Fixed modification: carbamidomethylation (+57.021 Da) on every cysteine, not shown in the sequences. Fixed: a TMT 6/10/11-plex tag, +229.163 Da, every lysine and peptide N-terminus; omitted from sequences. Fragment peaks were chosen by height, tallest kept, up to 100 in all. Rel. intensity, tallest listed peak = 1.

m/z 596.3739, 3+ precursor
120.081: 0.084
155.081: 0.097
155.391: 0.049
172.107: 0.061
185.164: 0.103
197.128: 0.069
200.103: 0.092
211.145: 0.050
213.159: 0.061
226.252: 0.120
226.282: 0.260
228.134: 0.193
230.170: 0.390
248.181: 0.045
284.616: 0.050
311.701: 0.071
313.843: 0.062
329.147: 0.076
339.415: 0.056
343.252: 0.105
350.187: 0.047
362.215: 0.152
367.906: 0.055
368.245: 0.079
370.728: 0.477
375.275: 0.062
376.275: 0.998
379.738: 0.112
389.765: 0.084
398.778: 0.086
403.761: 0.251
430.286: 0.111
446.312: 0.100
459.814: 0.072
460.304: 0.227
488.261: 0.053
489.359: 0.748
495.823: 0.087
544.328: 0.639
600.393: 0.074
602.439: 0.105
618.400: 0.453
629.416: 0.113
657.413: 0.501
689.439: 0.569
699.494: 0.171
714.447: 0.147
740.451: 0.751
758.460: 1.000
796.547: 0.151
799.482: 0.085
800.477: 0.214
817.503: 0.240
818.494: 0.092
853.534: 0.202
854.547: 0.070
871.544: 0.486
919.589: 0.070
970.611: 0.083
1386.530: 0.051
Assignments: internal QA-CO 172.11; internal IV-CO 185.16; internal QA 200.10; internal IV 213.16; internal NL 228.13; cleaved tag 230.17; internal QAE 329.15; b1 343.25; y1 376.28; b2 430.29; y2 489.36; b3 544.33; y3-H2O 600.39; y3 618.40; a4 629.42; b4 657.41; y4 689.44; b5-H2O 740.45; b5 758.46; y5-H2O 799.48; y5-NH3 800.48; y5 817.50; b6-H2O 853.53; b6 871.54; b7 970.61
Best candidate: ISNLTIVQAEIK
Match probability: 99%
Alternatives: none close
PTMs: only the fixed ones | Formula: C75[13C]8H145N17[15N]2O23 | Cleavages seen: 11 of 11 | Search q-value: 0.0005 | Source protein: Inhibitor of nuclear factor kappa-B kinase-interacting protein (IKBIP, Q70UQ0) | Location: 326-337 | Organism: Homo sapiens | Stretches of unproven order: none

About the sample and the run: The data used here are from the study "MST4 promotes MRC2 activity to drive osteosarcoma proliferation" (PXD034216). The specimen is from Homo sapiens. Sample conditions: strain: SaOS-2; material: osteosarcoma cells; tmt mix: MST4 overexpression and empty vector control, three replicates each. Cleaved with trypsin. Instrument: Orbitrap Fusion (fragmentation by HCD).